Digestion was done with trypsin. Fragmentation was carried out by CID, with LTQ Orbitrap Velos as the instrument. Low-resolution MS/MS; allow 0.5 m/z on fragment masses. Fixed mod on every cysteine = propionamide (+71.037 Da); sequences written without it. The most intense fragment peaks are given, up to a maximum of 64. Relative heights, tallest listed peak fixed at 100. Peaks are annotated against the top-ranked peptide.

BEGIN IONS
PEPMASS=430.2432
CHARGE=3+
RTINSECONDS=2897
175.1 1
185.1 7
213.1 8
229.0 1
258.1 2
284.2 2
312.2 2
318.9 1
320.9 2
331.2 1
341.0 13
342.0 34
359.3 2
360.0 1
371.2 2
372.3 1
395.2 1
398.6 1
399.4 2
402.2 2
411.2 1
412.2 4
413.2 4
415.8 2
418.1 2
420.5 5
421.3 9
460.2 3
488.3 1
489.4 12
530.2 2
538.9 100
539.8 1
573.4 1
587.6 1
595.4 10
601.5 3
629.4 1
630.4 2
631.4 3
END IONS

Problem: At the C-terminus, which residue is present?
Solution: It is arginine (R).

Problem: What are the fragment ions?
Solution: 415.8 y(7)²⁺; 489.4 y(8)²⁺; 538.9 y(9)²⁺; 595.4 y(10)²⁺; 213.1 b(2); 342.0 b(6)²⁺; 185.1 a(2)

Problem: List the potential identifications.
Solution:
1. VLVFSHGFNIR (confidence 0.99)

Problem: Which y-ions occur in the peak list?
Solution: y7, y8, y9 and y10.